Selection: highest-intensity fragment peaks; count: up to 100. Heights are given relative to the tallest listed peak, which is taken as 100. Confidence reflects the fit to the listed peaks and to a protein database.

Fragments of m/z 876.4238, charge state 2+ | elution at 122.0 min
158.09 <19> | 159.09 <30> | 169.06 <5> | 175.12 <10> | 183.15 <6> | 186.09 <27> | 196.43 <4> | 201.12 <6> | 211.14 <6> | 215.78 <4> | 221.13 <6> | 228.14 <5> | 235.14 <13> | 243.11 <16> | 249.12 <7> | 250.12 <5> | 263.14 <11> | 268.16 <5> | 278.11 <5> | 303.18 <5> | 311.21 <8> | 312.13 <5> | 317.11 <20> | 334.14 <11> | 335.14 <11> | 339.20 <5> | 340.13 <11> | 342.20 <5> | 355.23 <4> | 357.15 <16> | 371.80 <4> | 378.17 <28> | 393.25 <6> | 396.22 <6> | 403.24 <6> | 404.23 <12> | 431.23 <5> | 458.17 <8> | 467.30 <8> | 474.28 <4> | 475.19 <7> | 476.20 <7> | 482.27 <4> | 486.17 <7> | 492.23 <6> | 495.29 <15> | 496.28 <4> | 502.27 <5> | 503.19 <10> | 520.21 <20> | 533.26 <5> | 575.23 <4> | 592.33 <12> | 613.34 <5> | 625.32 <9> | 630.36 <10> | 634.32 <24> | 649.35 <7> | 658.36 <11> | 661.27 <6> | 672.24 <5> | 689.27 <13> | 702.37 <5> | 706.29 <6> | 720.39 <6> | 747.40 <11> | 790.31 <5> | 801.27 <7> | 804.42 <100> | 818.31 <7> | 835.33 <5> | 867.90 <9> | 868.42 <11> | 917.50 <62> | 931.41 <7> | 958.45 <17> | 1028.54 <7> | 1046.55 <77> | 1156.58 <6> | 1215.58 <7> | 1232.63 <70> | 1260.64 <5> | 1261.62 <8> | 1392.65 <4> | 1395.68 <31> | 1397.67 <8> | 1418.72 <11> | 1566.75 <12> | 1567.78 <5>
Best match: NAGNYWEIGLTETQR, probability 99%
Molecular formula: C76H114N22O26
Mass error: +3.2 ppm
Share of listed intensity explained: 59%
Bonds covered: 13 of 14
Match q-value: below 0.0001
Protein: Glutamate synthase [NADPH] large chain (gltB, O67512)
Protein positions: 1055-1069
Species: Aquifex aeolicus
Residues whose order the peaks leave open: N1-A2
Ions assigned: y1 175.12; y2 303.18; y3 404.23; y4 533.26; y5 634.32; y6 747.40; y7 804.42; y8 917.50; y9 1046.55; y10 1232.63; y11 1395.68; y13 1566.75; b2 186.09; b3 243.11; b4 357.15; b5 520.21; b6 706.29; b7 835.33; y9-18 1028.54; b2-17 169.06; b4-17 340.13; b5-17 503.19; b6-17 689.27; b7-17 818.31; a2 158.09; parent-17^2+ 867.90; int NY-28 250.12; int NY 278.11; int GNY 335.14; Imm-W 159.09

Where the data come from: Organism(s): Aquifex aeolicus. Digested with trypsin. Instrument and fragmentation method: Q Exactive, HCD.